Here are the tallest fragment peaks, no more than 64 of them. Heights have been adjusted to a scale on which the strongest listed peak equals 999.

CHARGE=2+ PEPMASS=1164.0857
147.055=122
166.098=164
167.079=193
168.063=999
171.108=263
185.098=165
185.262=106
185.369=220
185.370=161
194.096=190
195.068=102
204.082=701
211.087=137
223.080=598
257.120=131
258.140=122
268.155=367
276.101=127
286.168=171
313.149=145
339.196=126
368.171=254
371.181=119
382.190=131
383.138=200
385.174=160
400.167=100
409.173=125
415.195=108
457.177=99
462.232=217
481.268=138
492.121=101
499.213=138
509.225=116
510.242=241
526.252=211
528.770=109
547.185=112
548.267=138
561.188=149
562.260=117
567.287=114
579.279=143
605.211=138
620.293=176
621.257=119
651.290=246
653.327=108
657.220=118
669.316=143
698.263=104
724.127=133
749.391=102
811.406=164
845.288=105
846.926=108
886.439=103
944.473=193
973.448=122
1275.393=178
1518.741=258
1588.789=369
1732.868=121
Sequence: NGSPVAAAAATTATTVGPEVVAESR
Confidence: 0.60
Alternative assignments: none of these (0.40)
Neutral mass: 2326.157 Da
Fragment annotation:
y16 1588.789
b8-NH3 651.290
y4 462.232
b6 526.252
b7-H2O 579.279
b6-NH3 509.225
y8 886.439

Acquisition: Source species: Gallus gallus. The sample: strain: Hy-line Brown; material: serum; heat stress: chronic cyclic 27-35 °C; method: nanoLC-MS/MS Q-TOF positive mode. Protease: trypsin.